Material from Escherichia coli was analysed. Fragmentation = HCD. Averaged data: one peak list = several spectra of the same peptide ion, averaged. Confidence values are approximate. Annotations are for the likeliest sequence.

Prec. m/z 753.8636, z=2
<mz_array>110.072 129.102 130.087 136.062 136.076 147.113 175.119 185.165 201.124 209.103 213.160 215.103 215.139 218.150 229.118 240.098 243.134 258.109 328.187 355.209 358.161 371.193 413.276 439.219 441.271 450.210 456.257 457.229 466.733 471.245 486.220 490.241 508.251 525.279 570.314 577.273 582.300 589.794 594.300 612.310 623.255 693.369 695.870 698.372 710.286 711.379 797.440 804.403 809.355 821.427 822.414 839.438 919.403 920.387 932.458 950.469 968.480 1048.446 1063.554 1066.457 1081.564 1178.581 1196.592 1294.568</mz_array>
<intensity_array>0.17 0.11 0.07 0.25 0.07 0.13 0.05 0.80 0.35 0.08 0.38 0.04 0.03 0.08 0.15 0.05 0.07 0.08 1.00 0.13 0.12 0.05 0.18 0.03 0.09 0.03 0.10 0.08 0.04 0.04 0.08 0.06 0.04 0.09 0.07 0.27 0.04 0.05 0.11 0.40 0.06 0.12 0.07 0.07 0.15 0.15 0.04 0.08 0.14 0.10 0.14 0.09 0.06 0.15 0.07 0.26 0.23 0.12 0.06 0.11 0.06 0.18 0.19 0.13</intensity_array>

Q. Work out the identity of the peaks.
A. 147.113 y1; 218.150 y2; 355.209 y3; 456.257 y4; 623.255 y5; 710.286 y6; 809.355 y7; 1066.457 y9; 1294.568 y11; 213.160 b2; 328.187 b3; 441.271 b4; 570.314 b5; 698.372 b6; 797.440 b7; 129.102 y1-H2O; 130.087 y1-NH3; 201.124 y2-NH3; 525.279 y5-H3PO4; 612.310 y6-H3PO4; 711.379 y7-H3PO4; 839.438 y8-H3PO4; 919.403 y8-H2O; 920.387 y8-NH3; 968.480 y9-H3PO4; 1048.446 y9-H2O; 1081.564 y10-H3PO4; 1196.592 y11-H3PO4; 185.165 a2; 413.276 a4; 209.103 int. HA; 215.103 int. VD; 215.139 int. IE-CO; 229.118 int. DI; 240.098 int. EQ-H2O; 243.134 int. IE; 258.109 int. EQ; 358.161 int. DIE; 371.193 int. IEQ; 457.229 int. VDIE; 486.220 int. DIEQ; 110.072 immonium H

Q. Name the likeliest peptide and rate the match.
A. LVDIEQVSS[Phospho]THAK (prob. 90%); else LVDIEQVSST[Phospho]HAK (prob. 5%)
The fragments leave the site open.

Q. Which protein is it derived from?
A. DNA-directed RNA polymerase subunit alpha (rpoA, P0A7Z4), residues 13 to 25.

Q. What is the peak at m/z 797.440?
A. The signal at m/z 797.440 corresponds to b7, namely the first 7 residues (LVDIEQV), charge 1+.

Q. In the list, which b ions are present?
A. b2, b3, b4, b5, b6 and b7.

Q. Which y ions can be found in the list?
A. y1, y2, y3, y4, y5, y6, y7, y9 and y11.